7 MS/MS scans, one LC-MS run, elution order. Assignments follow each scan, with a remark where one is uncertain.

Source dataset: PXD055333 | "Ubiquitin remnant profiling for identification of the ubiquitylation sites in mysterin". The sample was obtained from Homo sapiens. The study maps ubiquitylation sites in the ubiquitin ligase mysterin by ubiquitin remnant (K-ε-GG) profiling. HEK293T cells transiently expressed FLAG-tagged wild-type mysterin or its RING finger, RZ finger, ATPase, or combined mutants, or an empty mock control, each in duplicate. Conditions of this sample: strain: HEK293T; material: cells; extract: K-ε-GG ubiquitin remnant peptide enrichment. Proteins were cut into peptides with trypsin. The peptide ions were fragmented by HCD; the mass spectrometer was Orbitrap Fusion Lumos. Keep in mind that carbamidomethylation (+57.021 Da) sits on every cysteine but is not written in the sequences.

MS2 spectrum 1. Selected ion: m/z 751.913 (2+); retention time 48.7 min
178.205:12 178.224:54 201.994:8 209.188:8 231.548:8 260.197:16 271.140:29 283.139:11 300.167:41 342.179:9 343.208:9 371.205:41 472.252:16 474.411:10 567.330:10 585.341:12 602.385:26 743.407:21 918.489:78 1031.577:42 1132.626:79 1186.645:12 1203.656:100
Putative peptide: GK[GG]ATISNDGATILK [high, 90%]
Formula: C63H111N19O23
Calculated mass: 1501.8100 Da
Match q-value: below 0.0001
Residues whose order the peaks leave open: G1-K2, S6-D8, G9-I12, L13-K14
Ion assignments: y2 = 260.197 | b2-17 = 283.139 | b2 = 300.167 | a3 = 343.208 | b3 = 371.205 | b4 = 472.252 | b5-18 = 567.330 | b5 = 585.341 | y6 = 602.385 | prec-17^2+ = 743.407 | y9 = 918.489 | y10 = 1031.577 | y11 = 1132.626 | y12-17 = 1186.645 | y12 = 1203.656

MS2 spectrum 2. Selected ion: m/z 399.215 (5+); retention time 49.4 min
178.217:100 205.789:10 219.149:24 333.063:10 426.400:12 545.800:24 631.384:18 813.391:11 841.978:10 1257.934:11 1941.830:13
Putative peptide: SKAELMEISEDKTK[GG]IR [low, 55%]
Ion assignments: y8^2+ = 545.800 | y4 = 631.384

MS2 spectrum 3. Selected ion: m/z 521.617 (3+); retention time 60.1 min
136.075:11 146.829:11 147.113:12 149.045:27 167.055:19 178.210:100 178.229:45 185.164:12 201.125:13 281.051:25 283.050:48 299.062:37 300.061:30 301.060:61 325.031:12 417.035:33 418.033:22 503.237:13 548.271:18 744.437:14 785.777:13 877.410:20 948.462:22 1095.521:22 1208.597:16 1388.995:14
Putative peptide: AAVLIFANK[GG]QDMK [high, 85%]
Formula: C69H115N19O20S
Calculated mass: 1561.8286 Da
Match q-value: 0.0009
Residues whose order the peaks leave open: A1-L4, N8-M12
Ion assignments: y1 = 147.113 | y4-18 = 503.237 | y8^2+ = 548.271 | y6 = 877.410 | y7 = 948.462 | y8 = 1095.521 | y9 = 1208.597

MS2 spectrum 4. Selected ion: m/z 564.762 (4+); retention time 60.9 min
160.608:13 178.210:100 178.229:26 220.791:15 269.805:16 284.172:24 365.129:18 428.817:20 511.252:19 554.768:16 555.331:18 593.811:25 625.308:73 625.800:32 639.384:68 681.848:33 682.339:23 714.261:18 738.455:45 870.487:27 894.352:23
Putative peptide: KDDEENYLDLFSHK[GG]NM[Oxidation]K [low, 40%] / KDDEENYLDLFSHKNM[Oxidation]K[GG] [very low, 20%]
Ion assignments for the first candidate: y7^2+ = 511.252 | y9^2+ = 625.308 | y10^2+ = 681.848 | b6-17 = 714.261 | b7 = 894.352

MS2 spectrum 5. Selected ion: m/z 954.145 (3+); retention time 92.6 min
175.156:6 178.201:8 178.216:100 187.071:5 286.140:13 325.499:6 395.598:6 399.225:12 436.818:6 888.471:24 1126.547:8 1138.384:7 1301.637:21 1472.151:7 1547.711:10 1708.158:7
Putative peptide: DAVLLVFANK[GG]QDMPNAMPVSELTDK [high, 90%]
Formula: C124H202N32O41S2
Calculated mass: 2859.4147 Da
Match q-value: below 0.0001
Residues whose order the peaks leave open: D1-A2, L5-Q11, D12-M13, P14-M17, P18-K25
Ion assignments: b2 = 187.071 | b3 = 286.140 | b4 = 399.225 | y8 = 888.471 | y12 = 1301.637 | y14 = 1547.711

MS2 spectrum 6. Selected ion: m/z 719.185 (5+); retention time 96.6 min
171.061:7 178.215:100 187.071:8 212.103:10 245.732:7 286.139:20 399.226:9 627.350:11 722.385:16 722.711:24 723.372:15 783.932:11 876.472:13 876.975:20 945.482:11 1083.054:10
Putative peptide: DAVLLVFANKQDLPNAMNAAEITDK[GG]LGLHSLR [high, 90%]
Formula: C157H259N45O49S
Calculated mass: 3590.8879 Da
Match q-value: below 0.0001
Residues whose order the peaks leave open: D1-A2, L5-F7, A8-L13, P14-M17, N18-A19, A20-I22, T23-R32
Ion assignments: b2 = 187.071 | b3 = 286.139 | b4 = 399.226 | y10^2+ = 627.350 | y13^2+ = 783.932 | y15^2+ = 876.472 | y15^2+ 13C = 876.975 | y25^3+ = 945.482 | y19^2+ = 1083.054

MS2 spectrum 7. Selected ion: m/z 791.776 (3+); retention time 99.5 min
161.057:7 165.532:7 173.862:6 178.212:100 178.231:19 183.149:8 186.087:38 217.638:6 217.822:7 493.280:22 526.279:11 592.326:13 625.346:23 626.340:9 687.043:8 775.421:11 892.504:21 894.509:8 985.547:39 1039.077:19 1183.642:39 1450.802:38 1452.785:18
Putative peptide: ANIPWK[GG]VPGLPTPIENMILR [high, 90%]
Formula: C109H177N29O28S
Calculated mass: 2372.3039 Da
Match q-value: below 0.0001
Residues whose order the peaks leave open: A1-N2, I3-V7, P8-L10, P11-T12, P13-I14, E15-R20
Ion assignments: b2 = 186.087 | y8^2+ = 493.280 | int PWK[GG] = 526.279 | y10^2+ = 592.326 | int PWK[GG]V = 625.346 | y6 = 775.421 | y8 = 985.547 | y10 = 1183.642 | y13 = 1450.802